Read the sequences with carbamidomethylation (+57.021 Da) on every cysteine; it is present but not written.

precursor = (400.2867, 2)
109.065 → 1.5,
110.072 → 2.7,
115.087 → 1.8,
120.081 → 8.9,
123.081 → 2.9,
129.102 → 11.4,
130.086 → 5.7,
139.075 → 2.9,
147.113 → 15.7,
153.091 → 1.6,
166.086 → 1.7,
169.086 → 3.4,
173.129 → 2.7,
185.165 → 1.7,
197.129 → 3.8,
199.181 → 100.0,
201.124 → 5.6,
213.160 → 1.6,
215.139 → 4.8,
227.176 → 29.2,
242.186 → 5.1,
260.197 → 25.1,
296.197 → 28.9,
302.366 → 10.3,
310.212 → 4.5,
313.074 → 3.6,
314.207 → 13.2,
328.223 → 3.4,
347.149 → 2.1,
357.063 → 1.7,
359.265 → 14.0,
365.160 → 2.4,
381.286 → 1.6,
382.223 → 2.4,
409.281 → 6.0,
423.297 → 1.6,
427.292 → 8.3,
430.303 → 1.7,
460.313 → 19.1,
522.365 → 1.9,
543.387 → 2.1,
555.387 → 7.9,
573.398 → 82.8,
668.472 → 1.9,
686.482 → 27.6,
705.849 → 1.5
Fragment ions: 147.113 is y1 +K | 260.197 is y2 +L | 359.265 is y3 +V | 460.313 is y4 +T | 573.398 is y5 +L | 686.482 is y6 +L | 227.176 is b2 +LL | 129.102 is y1-H2O | 130.086 is y1-NH3 | 242.186 is y2-H2O | 555.387 is y5-H2O | 668.472 is y6-H2O | 423.297 is b4-H2O | 522.365 is b5-H2O | 199.181 is a2 | 173.129 is TV-CO internal | 185.165 is VL-CO internal | 197.129 is LT-H2O internal | 201.124 is TV internal | 213.160 is VL internal | 215.139 is LT internal | 296.197 is LTV-H2O internal | 310.212 is LLT-H2O internal | 314.207 is LTV internal | 328.223 is LLT internal | 427.292 is LLTV internal
Sequences that fit:
1) LLLTVLK | 0.99
Molecular formula: C39H74N8O9
Mass error: +1.2 ppm
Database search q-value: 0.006
Source protein: Phosphate acyltransferase (plsX, Q5ZVP8)
Location: 247-253
Order not fixed by the main ion series: none

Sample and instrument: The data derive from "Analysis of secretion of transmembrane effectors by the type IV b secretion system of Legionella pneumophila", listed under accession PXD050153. The sample originates from Legionella pneumophila. Digest: trypsin. Instrument: Q Exactive; fragmentation: HCD.